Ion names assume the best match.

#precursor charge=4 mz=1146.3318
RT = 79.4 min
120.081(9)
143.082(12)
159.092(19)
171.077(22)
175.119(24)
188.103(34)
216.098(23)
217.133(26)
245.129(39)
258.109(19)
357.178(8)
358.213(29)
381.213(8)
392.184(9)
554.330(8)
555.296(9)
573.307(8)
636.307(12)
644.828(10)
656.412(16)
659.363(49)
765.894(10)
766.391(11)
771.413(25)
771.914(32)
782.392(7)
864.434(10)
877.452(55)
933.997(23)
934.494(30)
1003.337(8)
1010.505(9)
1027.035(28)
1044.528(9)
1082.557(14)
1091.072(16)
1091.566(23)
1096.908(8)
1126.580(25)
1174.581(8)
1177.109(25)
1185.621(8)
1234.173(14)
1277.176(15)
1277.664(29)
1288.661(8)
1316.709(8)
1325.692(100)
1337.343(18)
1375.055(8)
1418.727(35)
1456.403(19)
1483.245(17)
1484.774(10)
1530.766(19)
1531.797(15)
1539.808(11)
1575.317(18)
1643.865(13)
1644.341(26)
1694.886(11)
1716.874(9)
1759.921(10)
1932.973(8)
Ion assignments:
* 175.119 = y(1)+ +R
* 659.363 = y(5)+
* 771.413 = y(13)++
* 877.452 = y(15)++ +PD
* 933.997 = y(16)++ +L
* 1027.035 = y(17)++ +W
* 1091.072 = y(18)++ +Q
* 1126.580 = y(19)++ +A
* 1177.109 = y(20)++ +T
* 1277.176 = y(22)++ +SL
* 1325.692 = y(23)++ +P
* 1418.727 = y(24)++ +W
* 1483.245 = y(25)++ +E
* 1539.808 = y(26)++ +L
* 1575.317 = y(27)++ +A
* 216.098 = b(2)+ +NT
* 573.307 = b(5)+ +PFL
* 1082.557 = y(18)-NH3++
* 555.296 = b(5)-H2O+
* 864.434 = b(15)-H2O++
* 188.103 = a(2)+
* 217.133 = internal PF-CO
* 245.129 = internal PF
* 358.213 = internal PFL
* 392.184 = internal LYD
* 636.307 = internal PFLYD
* 120.081 = imm. F
* 159.092 = imm. W
* 771.914 = y(13)++ isotope
* 934.494 = y(16)++ isotope
* 1091.566 = y(18)++ isotope
Best match: NTPFLYDLVMTHALEWPSLTAQWLPDVTRPEGKDFSIHR at M+1
Match confidence: 90%
Monoisotopic mass: 4580.2951 Da; Share of listed intensity explained: 66%; Backbone bonds with an ion: 17 of 38; Protein match: Histone-binding protein RBBP4 (RBBP4, Q09028); Residues: 27-65; Taxon: Homo sapiens; Order not fixed by the main ion series: N1-T2, P3-L5, Y6-H12, S18-L19, P25-D26, V27-D34, F35-H38

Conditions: Material from Homo sapiens was analysed. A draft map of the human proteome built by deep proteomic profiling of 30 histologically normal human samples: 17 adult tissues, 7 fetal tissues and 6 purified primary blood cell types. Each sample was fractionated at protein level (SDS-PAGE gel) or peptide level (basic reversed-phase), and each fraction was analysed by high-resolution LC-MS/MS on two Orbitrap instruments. Conditions of this sample: clinical group: histologically normal; time: fetal; material: ovary; extract: basic reversed-phase peptide fractionation; method: basic reversed-phase fractionation, LTQ Orbitrap Elite; fraction: 03. Proteins were cut into peptides with trypsin. Fragmentation technique: HCD.